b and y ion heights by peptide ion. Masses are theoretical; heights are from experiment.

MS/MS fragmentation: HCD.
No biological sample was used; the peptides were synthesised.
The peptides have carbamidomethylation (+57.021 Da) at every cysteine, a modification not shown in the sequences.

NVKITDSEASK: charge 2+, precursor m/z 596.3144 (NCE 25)
147.113 (15) = y1
214.119 (25) = b2
234.145 (6) = y2
305.182 (6) = y3
342.214 (17) = b3
455.298 (24) = b4
489.759 (100) = y9++
521.257 (28) = y5
539.293 (9) = y10++
556.345 (5) = b5
671.372 (29) = b6
737.331 (51) = y7
850.415 (84) = y8
978.510 (63) = y9
1045.516 (15) = b10

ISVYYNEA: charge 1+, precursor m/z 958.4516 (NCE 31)
201.123 (61) = b2
219.098 (21) = y2
300.192 (100) = b3
333.140 (68) = y3
463.255 (43) = b4
496.204 (29) = y4
659.267 (11) = y5
740.361 (7) = b6
869.404 (14) = b7

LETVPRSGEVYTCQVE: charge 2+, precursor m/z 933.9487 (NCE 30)
148.060 (36) = y1
243.134 (72) = b2
247.129 (40) = y2
344.182 (66) = b3
375.187 (19) = y3
443.250 (10) = b4
485.254 (2) = b9++
534.788 (10) = b10++
535.218 (19) = y4
616.320 (7) = b11++
636.266 (7) = y5
666.843 (22) = b12++
696.404 (10) = b6
712.827 (7) = y12++
746.859 (8) = b13++
783.436 (6) = b7
799.329 (4) = y6
810.888 (10) = b14++
840.457 (4) = b8
860.422 (19) = b15++
969.500 (56) = b9
1068.568 (99) = b10
1231.632 (100) = b11
1327.595 (3) = y11
1332.679 (62) = b12
1424.647 (63) = y12
1492.710 (31) = b13
1523.716 (3) = y13
1620.769 (18) = b14
1624.764 (4) = y14

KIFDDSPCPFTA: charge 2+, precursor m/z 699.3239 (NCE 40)
191.103 (94) = y2
242.186 (14) = b2
338.171 (7) = y3
353.674 (2) = b6++
389.255 (20) = b3
402.200 (3) = b7++
435.224 (23) = y4
504.282 (26) = b4
595.254 (3) = y5
619.309 (29) = b5
706.341 (100) = b6
803.393 (14) = b7
963.424 (60) = b8

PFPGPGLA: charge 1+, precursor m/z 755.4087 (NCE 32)
203.139 (1) = y2
245.128 (10) = b2
342.181 (2) = b3
357.213 (31) = y4
399.203 (3) = b4
414.235 (8) = y5
511.287 (100) = y6
658.356 (10) = y7
666.361 (2) = b7

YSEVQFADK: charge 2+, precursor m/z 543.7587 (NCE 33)
147.113 (39) = y1
251.103 (30) = b2
262.140 (28) = y2
333.177 (39) = y3
380.145 (10) = b3
480.245 (66) = y4
608.304 (33) = y5
707.372 (53) = y6
836.415 (56) = y7
923.447 (100) = y8

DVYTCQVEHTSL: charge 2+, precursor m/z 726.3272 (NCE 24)
132.102 (6) = y1
215.103 (42) = b2
219.134 (15) = y2
320.182 (6) = y3
378.166 (30) = b3
457.241 (20) = y4
479.214 (24) = b4
487.224 (11) = y8++
537.748 (11) = y9++
586.283 (24) = y5
617.264 (9) = b10++
619.280 (100) = y10++
639.244 (5) = b5
660.780 (9) = b11++
685.352 (16) = y6
767.303 (5) = b6
813.410 (16) = y7
866.371 (7) = b7
973.441 (41) = y8
1074.488 (65) = y9
1132.473 (5) = b9
1233.521 (5) = b10
1237.552 (28) = y10

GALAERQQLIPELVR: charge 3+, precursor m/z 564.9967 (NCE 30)
129.066 (2) = b2
175.119 (6) = y1
242.150 (7) = b3
307.187 (21) = y5++
313.187 (2) = b4
363.698 (3) = b7++
387.271 (7) = y3
427.728 (10) = b8++
484.270 (9) = b9++
516.314 (5) = y4
598.331 (3) = b6
613.367 (100) = y5
626.380 (3) = y10++
690.902 (11) = y11++
726.420 (35) = y12++
782.962 (10) = y13++
854.448 (13) = b8
967.532 (18) = b9
1080.616 (6) = b10

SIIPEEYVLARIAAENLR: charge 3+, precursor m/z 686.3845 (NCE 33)
175.119 (2) = y1
201.123 (21) = b2
314.207 (3) = b3
402.246 (1) = y3
507.296 (1) = y9++
563.838 (3) = y10++
613.372 (4) = y11++
673.363 (1) = y6
694.904 (8) = y12++
759.425 (16) = y13++
823.947 (15) = y14++
872.473 (100) = y15++
929.015 (12) = y16++

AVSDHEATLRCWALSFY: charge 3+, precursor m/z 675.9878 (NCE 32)
171.113 (8) = b2
182.081 (100) = y1
329.150 (43) = y2
373.172 (1) = b4
406.183 (1) = b8++
416.182 (3) = y3
510.231 (8) = b5
540.775 (2) = b10++
600.303 (2) = y5
620.791 (11) = b11++
639.273 (10) = b6
710.310 (5) = b7
713.830 (27) = b12++
749.349 (76) = b13++
805.891 (39) = b14++
811.358 (2) = b8
827.396 (2) = y13++
849.407 (35) = b15++
922.941 (3) = b16++
924.442 (2) = b9
1080.543 (2) = b10
1240.574 (1) = b11

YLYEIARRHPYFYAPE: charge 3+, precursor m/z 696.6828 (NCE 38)
148.060 (13) = y1
245.113 (100) = y2
277.155 (10) = b2
316.150 (3) = y3
440.218 (2) = b3
533.296 (1) = b8++
569.261 (2) = b4
601.825 (3) = b9++
650.352 (2) = b10++
731.883 (7) = b11++
805.417 (11) = b12++
886.949 (12) = b13++
906.447 (4) = y14++
909.483 (11) = b7
922.468 (4) = b14++

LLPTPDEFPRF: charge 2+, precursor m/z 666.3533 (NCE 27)
227.175 (12) = b2
419.240 (3) = y3
425.276 (1) = b4
454.219 (64) = y7++
504.743 (9) = y8++
553.269 (100) = y9++
566.309 (4) = y4
609.811 (7) = y10++
695.351 (6) = y5
810.378 (3) = y6
907.431 (72) = y7
1008.479 (7) = y8
1105.531 (41) = y9

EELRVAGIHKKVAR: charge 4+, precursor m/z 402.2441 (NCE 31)
175.119 (22) = y1
237.163 (2) = y4++
246.156 (8) = y2
246.829 (1) = y6+++
259.092 (1) = b2
301.211 (8) = y5++
303.531 (3) = y8+++
327.210 (5) = y9+++
345.224 (20) = y3
360.233 (1) = y10+++
369.740 (81) = y6++
412.267 (78) = y11+++
426.282 (9) = y7++
449.961 (70) = y12+++
454.793 (100) = y8++
473.319 (57) = y4
490.312 (66) = y9++
492.976 (22) = y13+++
539.846 (12) = y10++
601.414 (42) = y5
738.473 (9) = y6